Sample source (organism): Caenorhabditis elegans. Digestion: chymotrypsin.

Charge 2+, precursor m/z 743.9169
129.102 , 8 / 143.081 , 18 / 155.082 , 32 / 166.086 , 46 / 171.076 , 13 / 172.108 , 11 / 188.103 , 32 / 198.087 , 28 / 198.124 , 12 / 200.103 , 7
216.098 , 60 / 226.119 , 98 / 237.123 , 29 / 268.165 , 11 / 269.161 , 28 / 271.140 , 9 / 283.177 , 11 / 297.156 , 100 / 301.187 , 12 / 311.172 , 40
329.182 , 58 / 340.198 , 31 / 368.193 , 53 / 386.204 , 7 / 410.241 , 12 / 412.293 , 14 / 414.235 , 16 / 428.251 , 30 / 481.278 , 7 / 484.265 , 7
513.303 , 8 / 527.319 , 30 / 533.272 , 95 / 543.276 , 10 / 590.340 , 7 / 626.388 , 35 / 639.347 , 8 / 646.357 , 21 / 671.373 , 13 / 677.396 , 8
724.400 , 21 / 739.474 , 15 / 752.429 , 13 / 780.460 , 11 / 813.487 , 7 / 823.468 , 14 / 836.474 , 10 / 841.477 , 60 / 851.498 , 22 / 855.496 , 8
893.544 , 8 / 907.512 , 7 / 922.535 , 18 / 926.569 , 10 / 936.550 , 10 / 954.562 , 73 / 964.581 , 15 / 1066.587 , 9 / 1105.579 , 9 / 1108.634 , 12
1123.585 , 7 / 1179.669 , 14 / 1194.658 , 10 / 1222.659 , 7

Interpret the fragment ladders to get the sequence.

With a charge of 2+, the precursor at m/z 743.9169 amounts to 1485.819 Da as a neutral molecule.

y ions, from the C-terminus, starting at water plus a proton (19.018):
y1 166.086: +147.068 = F
y2 237.123: +71.037 = A
y ion 533.272: +296.149 = a gap, not read here
y ion 646.357: +113.085 = L/I
Gap from the last y ion to MH+: 840.47 = a gap, not read here

Starting from a proton (1.007), the b series reads from the N-terminus:
b2 216.098: +215.091 = a mass that would fit N + T, or Q + S
b3 329.182: +113.084 = L/I
b4 428.251: +99.069 = V
b5 543.276: +115.025 = D
b6 671.373: +128.097 = K
b8 841.477: +170.104 = a mass that would fit A + V, or G + L/I
b9 954.562: +113.085 = L/I
b11 1108.634: +154.072 = a mass that would fit G + P
b12 1179.669: +71.035 = A
How far from the last b ion to MH+ minus water? 289.15 = a gap, not read here

From b 1179.669, y 237.123 and the neutral mass: 71.04 = A

What the steps support is <215.091>LVDK<170.104>L<154.072>AAAF; they leave the rest open. L is written for L/I.

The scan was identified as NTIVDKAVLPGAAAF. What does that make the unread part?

NT weighs 215.091, for the gap of 215.091.
AV weighs 170.106, for the gap of 170.104.
PG weighs 154.074, for the gap of 154.072.
Calculated mass 1485.819 Da; observed 1485.819 Da.

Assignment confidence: 0.99
Ion assignments: 166.086 [y1] | 237.123 [y2] | 533.272 [y6] | 646.357 [y7] | 216.098 [b2] | 329.182 [b3] | 428.251 [b4] | 543.276 [b5] | 671.373 [b6] | 841.477 [b8] | 954.562 [b9] | 1108.634 [b11] | 1179.669 [b12] | 590.340 [b12 2+] | 198.087 [b2-H2O] | 311.172 [b3-H2O] | 410.241 [b4-H2O] | 724.400 [b7-H2O] | 823.468 [b8-H2O] | 936.550 [b9-H2O] | 188.103 [a2] | 301.187 [a3] | 813.487 [a8] | 926.569 [a9] | 143.081 [int(AA)] | 155.082 [int(PG)] | 200.103 [int(GAA)] | 226.119 [int(PGA)] | 268.165 [int(LPG)] | 271.140 [int(GAAA)] | 297.156 [int(PGAA)] | 368.193 [int(PGAAA)] | 412.293 [int(KAVL)] | 414.235 [int(VDKA)]